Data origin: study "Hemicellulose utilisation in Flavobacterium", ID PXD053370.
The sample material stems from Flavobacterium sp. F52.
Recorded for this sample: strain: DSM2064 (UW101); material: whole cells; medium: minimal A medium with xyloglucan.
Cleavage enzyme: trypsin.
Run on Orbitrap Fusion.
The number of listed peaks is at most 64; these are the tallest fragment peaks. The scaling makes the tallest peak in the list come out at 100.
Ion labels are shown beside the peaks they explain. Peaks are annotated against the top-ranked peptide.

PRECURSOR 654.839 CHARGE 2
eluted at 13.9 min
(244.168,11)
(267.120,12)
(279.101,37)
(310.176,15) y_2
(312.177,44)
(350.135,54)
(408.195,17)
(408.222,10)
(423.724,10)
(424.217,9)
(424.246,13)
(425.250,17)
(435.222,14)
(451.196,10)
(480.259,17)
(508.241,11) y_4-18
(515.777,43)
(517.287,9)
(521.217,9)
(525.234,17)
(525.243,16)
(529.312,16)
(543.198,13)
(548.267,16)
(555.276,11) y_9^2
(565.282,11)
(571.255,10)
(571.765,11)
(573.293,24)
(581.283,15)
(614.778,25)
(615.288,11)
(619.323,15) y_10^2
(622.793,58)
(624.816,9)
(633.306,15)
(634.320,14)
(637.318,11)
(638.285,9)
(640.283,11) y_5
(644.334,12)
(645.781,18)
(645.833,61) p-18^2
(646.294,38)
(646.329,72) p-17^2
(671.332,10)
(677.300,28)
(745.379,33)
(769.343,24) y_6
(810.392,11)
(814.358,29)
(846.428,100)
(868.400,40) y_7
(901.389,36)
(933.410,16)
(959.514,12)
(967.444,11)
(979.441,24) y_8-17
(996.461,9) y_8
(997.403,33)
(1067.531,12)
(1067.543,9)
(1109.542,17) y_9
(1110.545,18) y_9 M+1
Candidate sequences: {"AKLQVENSEYK": "99%"}
Molecular formula: C57H93N15O20
Bond coverage: 7 of 10
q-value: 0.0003
Stretches of unproven order: N7-E9, Y10-K11
Probable co-eluting peptide: M(ox)FLSHSYDHR (2+), giving 312.177 (y_2), 408.195 (b_3), 677.300 (y_5), 814.358 (y_6), 901.389 (y_7), 997.403 (b_8)